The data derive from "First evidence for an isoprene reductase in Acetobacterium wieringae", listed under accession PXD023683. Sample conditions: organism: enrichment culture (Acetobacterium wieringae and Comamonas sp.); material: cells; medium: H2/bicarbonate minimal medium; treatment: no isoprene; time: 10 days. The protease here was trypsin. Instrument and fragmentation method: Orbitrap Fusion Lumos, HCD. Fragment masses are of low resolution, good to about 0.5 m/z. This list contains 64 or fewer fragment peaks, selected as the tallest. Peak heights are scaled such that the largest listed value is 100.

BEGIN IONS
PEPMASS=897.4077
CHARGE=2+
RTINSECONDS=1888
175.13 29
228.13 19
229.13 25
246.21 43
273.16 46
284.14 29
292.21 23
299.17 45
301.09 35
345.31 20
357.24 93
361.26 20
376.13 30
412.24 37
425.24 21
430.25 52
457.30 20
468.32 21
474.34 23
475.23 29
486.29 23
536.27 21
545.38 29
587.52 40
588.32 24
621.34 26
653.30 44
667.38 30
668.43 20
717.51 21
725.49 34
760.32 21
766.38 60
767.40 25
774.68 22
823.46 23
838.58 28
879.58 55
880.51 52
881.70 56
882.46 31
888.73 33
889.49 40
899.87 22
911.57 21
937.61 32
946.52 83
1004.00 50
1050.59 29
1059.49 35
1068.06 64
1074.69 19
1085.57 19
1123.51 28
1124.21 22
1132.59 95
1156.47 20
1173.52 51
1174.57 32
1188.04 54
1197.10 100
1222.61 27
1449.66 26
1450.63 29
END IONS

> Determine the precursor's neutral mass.
(m/z − 1.00728) × 2 = 1792.801 Da.

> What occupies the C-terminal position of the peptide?
K = lysine.

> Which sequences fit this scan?
NNQTNHSDFDFEVVK
Confidence: 99%

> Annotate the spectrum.
246.21 → y2
345.31 → y3
474.34 → y4
621.34 → y5
1085.57 → y9
1222.61 → y10
229.13 → b2
357.24 → b3
911.57 → b8
1173.52 → b10
587.52 → b10²⁺
1449.66 → b12
725.49 → b12²⁺
228.13 → y2-H2O
457.30 → y4-NH3
1156.47 → b10-NH3
430.25 → a4
888.73 → prec-H2O²⁺
1174.57 → b10 iso1
1450.63 → b12 iso1

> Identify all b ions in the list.
b2, b3, b8, b10 and b12.

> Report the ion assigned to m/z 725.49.
The signal at m/z 725.49 corresponds to b12²⁺, namely the first 12 residues (NNQTNHSDFDFE), charge 2+.

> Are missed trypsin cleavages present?
None.

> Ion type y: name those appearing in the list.
y2, y3, y4, y5, y9 and y10.